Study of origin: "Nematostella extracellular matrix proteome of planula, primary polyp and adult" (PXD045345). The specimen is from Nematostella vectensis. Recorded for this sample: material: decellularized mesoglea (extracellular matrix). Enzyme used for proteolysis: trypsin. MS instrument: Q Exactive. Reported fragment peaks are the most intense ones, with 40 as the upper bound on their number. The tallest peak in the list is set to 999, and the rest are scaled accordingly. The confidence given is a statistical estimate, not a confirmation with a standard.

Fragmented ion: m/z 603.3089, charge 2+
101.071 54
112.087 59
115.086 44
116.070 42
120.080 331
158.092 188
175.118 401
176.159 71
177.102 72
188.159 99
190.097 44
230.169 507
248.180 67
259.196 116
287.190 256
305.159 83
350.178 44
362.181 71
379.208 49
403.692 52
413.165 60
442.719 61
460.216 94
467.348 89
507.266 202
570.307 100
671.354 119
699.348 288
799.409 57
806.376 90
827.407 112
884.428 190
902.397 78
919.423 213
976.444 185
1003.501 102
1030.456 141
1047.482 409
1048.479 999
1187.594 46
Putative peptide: (tmt)-GP(ox)P(ox)GEQGFR, medium, 75%
Peak assignments: 101.071 is imm Q, 112.087 is imm R-17, 120.080 is imm F, 158.092 is y(1)-17, 175.118 is y(1), 230.169 is cleaved tag, 259.196 is a(1), 287.190 is b(1), 305.159 is y(2)-17, 362.181 is y(3)-17, 379.208 is y(3), 403.692 is y(7)^2+, 413.165 is internal-P(ox)P(ox)GE, 460.216 is y(8)^2+, 507.266 is y(4), 570.307 is b(4), 671.354 is a(5), 699.348 is b(5), 799.409 is a(6), 806.376 is y(7), 827.407 is b(6), 884.428 is b(7), 902.397 is y(8)-17, 919.423 is y(8)